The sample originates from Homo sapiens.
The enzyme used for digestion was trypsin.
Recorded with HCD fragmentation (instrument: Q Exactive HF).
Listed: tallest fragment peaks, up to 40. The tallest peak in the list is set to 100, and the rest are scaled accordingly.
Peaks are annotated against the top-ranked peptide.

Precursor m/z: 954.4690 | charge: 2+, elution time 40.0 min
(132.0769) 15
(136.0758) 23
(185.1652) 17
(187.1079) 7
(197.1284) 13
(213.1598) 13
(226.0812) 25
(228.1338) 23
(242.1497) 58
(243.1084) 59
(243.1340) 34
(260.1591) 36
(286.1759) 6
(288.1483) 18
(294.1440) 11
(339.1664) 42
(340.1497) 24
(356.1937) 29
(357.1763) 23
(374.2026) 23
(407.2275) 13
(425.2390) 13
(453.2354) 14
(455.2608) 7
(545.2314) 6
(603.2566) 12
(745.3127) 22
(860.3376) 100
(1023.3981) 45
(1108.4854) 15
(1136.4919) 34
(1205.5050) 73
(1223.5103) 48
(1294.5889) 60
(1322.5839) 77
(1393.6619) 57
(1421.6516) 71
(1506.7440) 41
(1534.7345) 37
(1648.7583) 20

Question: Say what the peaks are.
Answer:
860.3376: b7
1322.5839: b11
1205.5050: b10-H2O
1421.6516: b12
1294.5889: a11
243.1084: internal NQ
242.1497: y2-H2O
1393.6619: a12
1223.5103: b10
1023.3981: b8
1506.7440: a13
1534.7345: b13
260.1591: y2
1136.4919: b9
243.1340: y2-NH3
356.1937: y3-H2O
228.1338: internal LN
374.2026: y3
136.0758: Y immonium
357.1763: y3-NH3
745.3127: b6
288.1483: b2
185.1652: internal VL-CO
1108.4854: a9
213.1598: internal VL
603.2566: b10-H2O++
187.1079: internal SV
455.2608: internal VLNQ
545.2314: b4
286.1759: internal SVV

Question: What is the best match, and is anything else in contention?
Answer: RMPC(+57.02)AEDYLSVVLNQL
Estimated confidence: near certain
Alternatives: none in contention

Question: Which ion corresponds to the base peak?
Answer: m/z: 860.3376 | Ion: b7 | Description: the first 7 residues (RMPCAED), charge 1+

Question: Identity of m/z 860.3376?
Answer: The peak at m/z 860.3376 is the ion b7, which here means the first 7 residues (RMPCAED), charge 1+.